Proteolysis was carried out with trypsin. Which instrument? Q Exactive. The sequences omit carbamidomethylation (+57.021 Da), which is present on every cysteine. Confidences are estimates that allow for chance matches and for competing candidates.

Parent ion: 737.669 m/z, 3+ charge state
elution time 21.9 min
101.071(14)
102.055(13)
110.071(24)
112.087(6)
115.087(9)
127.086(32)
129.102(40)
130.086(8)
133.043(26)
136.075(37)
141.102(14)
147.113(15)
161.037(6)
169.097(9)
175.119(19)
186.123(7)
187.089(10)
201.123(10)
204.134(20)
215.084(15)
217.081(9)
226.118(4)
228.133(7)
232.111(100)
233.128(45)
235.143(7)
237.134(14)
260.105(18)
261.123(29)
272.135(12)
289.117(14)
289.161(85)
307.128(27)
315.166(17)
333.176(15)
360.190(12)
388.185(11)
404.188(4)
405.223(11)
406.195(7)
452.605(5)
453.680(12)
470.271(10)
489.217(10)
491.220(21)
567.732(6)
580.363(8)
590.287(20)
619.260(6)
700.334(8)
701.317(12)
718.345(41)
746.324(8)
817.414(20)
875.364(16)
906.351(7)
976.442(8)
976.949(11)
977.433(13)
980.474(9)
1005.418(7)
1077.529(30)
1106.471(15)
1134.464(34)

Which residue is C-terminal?
Residue: arginine (R).

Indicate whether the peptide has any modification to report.
No modifications to list.

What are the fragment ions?
175.119 = y1 +R | 289.161 = y2 +N | 404.188 = y3 +D | 491.220 = y4 +S | 590.287 = y5 +V | 718.345 = y6 +Q | 817.414 = y7 +V | 980.474 = y8 +Y | 1077.529 = y9 +P | 976.442 = y16++ | 260.105 = b2 +CV | 746.324 = b6 | 906.351 = b7 +C | 453.680 = b7++ | 1005.418 = b8 +V | 1134.464 = b9 +E | 567.732 = b9++ | 272.135 = y2-NH3 | 700.334 = y6-H2O | 701.317 = y6-NH3 | 133.043 = a1 | 232.111 = a2 | 1106.471 = a9 | 217.081 = internal DT | 228.133 = internal VQ | 233.128 = internal PY-CO | 261.123 = internal PY | 315.166 = internal QVS | 360.190 = internal PYV | 101.071 = imm Q | 102.055 = imm E | 112.087 = imm R-NH3 | 136.075 = imm Y | 976.949 = y16++ M+1

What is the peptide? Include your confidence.
CVDTNRCVEPYVQVSDNR - secure, 99%

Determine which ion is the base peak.
The peak at m/z 232.111 is a2: the first 2 residues (CV), charge 1+, minus CO.

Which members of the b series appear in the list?
b2, b6, b7, b8 and b9.

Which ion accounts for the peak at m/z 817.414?
The annotation at m/z 817.414 is y7, which stands for the last 7 residues (VQVSDNR), charge 1+.